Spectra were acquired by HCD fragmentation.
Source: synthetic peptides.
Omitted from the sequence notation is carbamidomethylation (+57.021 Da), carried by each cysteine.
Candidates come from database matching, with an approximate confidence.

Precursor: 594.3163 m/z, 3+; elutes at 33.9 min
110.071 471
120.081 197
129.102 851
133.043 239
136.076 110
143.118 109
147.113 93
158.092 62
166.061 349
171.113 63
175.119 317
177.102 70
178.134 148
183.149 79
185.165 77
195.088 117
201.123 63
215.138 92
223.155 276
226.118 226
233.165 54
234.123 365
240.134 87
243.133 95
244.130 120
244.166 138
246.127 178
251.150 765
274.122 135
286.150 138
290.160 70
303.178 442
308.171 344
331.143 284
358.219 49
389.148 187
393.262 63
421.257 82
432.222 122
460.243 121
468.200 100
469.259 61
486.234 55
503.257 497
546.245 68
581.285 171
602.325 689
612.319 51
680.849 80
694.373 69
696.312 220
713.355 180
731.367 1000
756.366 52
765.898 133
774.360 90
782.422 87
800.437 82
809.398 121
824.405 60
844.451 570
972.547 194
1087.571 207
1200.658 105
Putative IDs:
1) LHGICLDKLEVAEQR 0.99
Theoretical neutral mass: 1779.9302 Da
Mass error: -1.7 ppm
Bonds covered: 13 of 14
Peak assignments: 731.367 -> y(6)+; 251.150 -> b(2)+; 602.325 -> y(5)+; 844.451 -> y(7)+; 503.257 -> y(4)+; 110.071 -> immonium H; 303.178 -> y(2)+; 308.171 -> b(3)+; 175.119 -> y(1)+; 331.143 -> internal GIC; 223.155 -> a(2)+; 133.043 -> immonium C(cam); 1087.571 -> y(9)+; 972.547 -> y(8)+; 389.148 -> internal CLD; 713.355 -> y(6)-H2O+; 246.127 -> internal IC-CO; 581.285 -> b(5)+; 286.150 -> y(2)-NH3+; 274.122 -> internal IC; 765.898 -> y(13)++; 432.222 -> y(3)+; 809.398 -> b(7)+; 460.243 -> b(8)-H2O++; 244.130 -> internal DK; 195.088 -> internal HG; 143.118 -> internal GI-CO; 1200.658 -> y(10)+; 468.200 -> internal HGIC; 243.133 -> internal LE; 215.138 -> internal LE-CO; 421.257 -> b(4)+; 680.849 -> y(11)++; 290.160 -> b(3)-H2O+; 694.373 -> b(6)+; 393.262 -> a(4)+; 171.113 -> internal GI; 158.092 -> y(1)-NH3+; 486.234 -> y(4)-NH3+